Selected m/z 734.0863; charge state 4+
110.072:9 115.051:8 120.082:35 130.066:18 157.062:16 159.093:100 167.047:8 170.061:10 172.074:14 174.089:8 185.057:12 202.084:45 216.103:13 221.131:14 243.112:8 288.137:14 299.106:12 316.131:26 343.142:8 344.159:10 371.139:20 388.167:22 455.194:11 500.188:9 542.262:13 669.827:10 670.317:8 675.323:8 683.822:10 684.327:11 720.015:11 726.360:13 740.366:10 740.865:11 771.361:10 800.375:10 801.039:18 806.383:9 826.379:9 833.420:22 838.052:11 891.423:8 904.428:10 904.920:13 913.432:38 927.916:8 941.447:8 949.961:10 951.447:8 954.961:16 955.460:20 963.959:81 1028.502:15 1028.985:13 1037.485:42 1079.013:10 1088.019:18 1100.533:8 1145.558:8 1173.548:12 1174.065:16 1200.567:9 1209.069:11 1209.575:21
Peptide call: SNWEAGNTFTC[+57.0215]SVLHEGLHNHHTEK[+27.9949] [favoured]; or SNWEAGNTFTC[+57.0215]SVLHEGLHNHHT[+27.9949]EK [outside chance]
Precursor neutral mass: 2932.316 Da
Ion assignments, assuming the first: imm H (110.072) | imm F (120.082) | imm W (159.093) | int(GN) (172.074) | a2 (174.089) | b2-NH3 (185.057) | b2 (202.084) | int(AGN) (243.112) | int(WE-CO) (288.137) | int(WE) (316.131) | int(AGNT) (344.159) | b3-NH3 (371.139) | b3 (388.167) | b4-NH3 (500.188) | y4 (542.262) | y11^2 (683.822) | y11^2 13C (684.327) | y12^2 (740.366) | y12^2 13C (740.865) | y21^3 (806.383) | y14^2 (833.420) | y15-H2O^2 (904.428) | y15-NH3^2 (904.920) | y15^2 (913.432) | y16^2 (963.959) | y17-NH3^2 (1028.985) | y17^2 (1037.485) | y18-H2O^2 (1079.013) | y18^2 (1088.019) | y9 (1100.533) | y20^2 (1173.548) | y21^2 (1209.069) | y21^2 13C (1209.575)

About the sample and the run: In terms of species, the sample is from Homo sapiens. The sample: strain: HEK293T; material: cells; extract: anti-Flag M2 immunoprecipitate, SDS-PAGE gel; method: LCQ Classic ion trap MS/MS. Proteins were digested with trypsin. The experiment used HCD for fragmentation.